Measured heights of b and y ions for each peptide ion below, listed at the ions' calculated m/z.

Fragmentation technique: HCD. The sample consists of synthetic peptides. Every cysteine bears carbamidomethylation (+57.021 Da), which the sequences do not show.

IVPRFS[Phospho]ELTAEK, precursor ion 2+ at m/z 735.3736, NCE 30
147.113: 250 = y1
213.160: 170 = b2
276.155: 180 = y2
347.193: 170 = y3
448.240: 160 = y4
466.314: 40 = b4
561.324: 90 = y5
629.297: 999 = y10++
678.832: 70 = y11++
690.367: 90 = y6
1022.507: 80 = b8
1194.592: 40 = b10
1257.588: 150 = y10
1323.634: 140 = b11

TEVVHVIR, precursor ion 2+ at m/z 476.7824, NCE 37
175.119: 250 = y1
231.098: 999 = b2
262.669: 430 = y4++
288.203: 130 = y2
312.203: 110 = y5++
330.166: 170 = b3
361.737: 40 = y6++
387.271: 330 = y3
524.330: 769 = y4
623.399: 609 = y5
722.467: 509 = y6
851.510: 80 = y7

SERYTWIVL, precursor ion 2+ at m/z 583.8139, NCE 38
132.102: 150 = y1
217.082: 30 = b2
231.170: 270 = y2
373.183: 100 = b3
412.190: 40 = b6++
536.246: 30 = b4
637.294: 230 = b5
823.373: 999 = b6
936.457: 559 = b7
1035.526: 60 = b8

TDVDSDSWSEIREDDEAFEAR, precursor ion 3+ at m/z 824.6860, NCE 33
175.119: 190 = y1
217.082: 789 = b2
246.156: 300 = y2
316.150: 90 = b3
431.177: 40 = b4
593.304: 130 = y5
619.276: 40 = y10++
675.818: 230 = y11++
722.347: 280 = y6
740.339: 40 = y12++
783.855: 390 = y13++
837.374: 120 = y7
876.895: 240 = y14++
920.411: 789 = y15++
952.401: 30 = y8
977.924: 290 = y16++
1021.440: 829 = y17++
1078.954: 999 = y18++
1081.443: 70 = y9
1128.488: 370 = y19++
1186.001: 110 = y20++

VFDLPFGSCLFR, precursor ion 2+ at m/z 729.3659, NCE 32
175.119: 30 = y1
247.144: 130 = b2
322.187: 20 = y2
362.171: 649 = b3
475.255: 20 = b4
492.242: 160 = y8++
548.784: 20 = y9++
595.302: 20 = y4
682.334: 30 = y5
739.356: 130 = y6
886.424: 120 = y7
983.477: 999 = y8
1096.561: 60 = y9
1211.588: 130 = y10

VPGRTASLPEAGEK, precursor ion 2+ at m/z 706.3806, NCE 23
147.113: 430 = y1
276.155: 200 = y2
333.177: 480 = y3
404.214: 999 = y4
410.251: 70 = b4
533.257: 80 = y5
540.296: 100 = b11++
568.807: 160 = b12++
582.336: 90 = b6
608.320: 260 = y12++
630.309: 969 = y6
633.328: 509 = b13++
656.846: 749 = y13++
669.368: 130 = b7
743.393: 70 = y7
782.452: 919 = b8
830.425: 100 = y8
901.463: 70 = y9
1002.510: 140 = y10
1008.547: 629 = b10
1079.584: 320 = b11
1136.606: 170 = b12
1265.648: 370 = b13

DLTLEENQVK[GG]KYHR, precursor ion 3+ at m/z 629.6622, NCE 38
175.119: 759 = y1
229.118: 779 = b2
302.172: 30 = y4++
312.178: 410 = y2
330.166: 320 = b3
423.241: 90 = y5++
472.775: 110 = y6++
475.241: 879 = y3
536.804: 110 = y7++
593.826: 370 = y8++
603.336: 779 = y4
658.347: 360 = y9++
722.868: 669 = y10++
779.410: 390 = y11++
829.934: 290 = y12++
845.474: 999 = y5
944.542: 509 = y6
1072.601: 230 = y7
1186.644: 230 = y8
1315.687: 140 = y9
1444.729: 90 = y10

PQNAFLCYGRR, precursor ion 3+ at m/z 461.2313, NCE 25
175.119: 20 = y1
226.119: 150 = b2
340.162: 30 = b3
356.171: 10 = y5++
411.199: 20 = b4
412.713: 30 = y6++
486.248: 60 = y7++
521.766: 120 = y8++
558.267: 10 = b5
578.788: 999 = y9++
642.817: 719 = y10++

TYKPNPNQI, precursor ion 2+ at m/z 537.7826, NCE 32
132.102: 240 = y1
260.160: 250 = y2
265.118: 470 = b2
351.184: 150 = b6++
374.203: 40 = y3
393.213: 110 = b3
408.206: 290 = b7++
471.256: 470 = y4
472.235: 230 = b8++
490.266: 70 = b4
585.299: 70 = y5
604.309: 999 = b5
682.352: 290 = y6
701.362: 60 = b6
810.447: 859 = y7
815.405: 490 = b7
943.463: 210 = b8
973.510: 110 = y8

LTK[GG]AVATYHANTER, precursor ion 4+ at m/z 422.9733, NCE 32
175.119: 180 = y1
215.139: 120 = b2
229.142: 10 = b3++
264.661: 20 = b4++
304.162: 30 = y2
364.178: 839 = y6++
405.209: 80 = y3
445.709: 310 = y7++
457.277: 40 = b3
496.233: 310 = y8++
519.252: 310 = y4
525.934: 10 = y13+++
528.314: 120 = b4
531.752: 639 = y9++
581.286: 180 = y10++
590.289: 999 = y5
616.805: 200 = y11++
627.382: 20 = b5
727.348: 529 = y6
890.411: 160 = y7
991.459: 70 = y8
1062.496: 60 = y9
1161.565: 20 = y10

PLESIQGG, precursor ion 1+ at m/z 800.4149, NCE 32
211.144: 589 = b2
261.119: 190 = y3
340.187: 819 = b3
427.219: 999 = b4
540.303: 170 = b5
668.361: 200 = b6
725.383: 50 = b7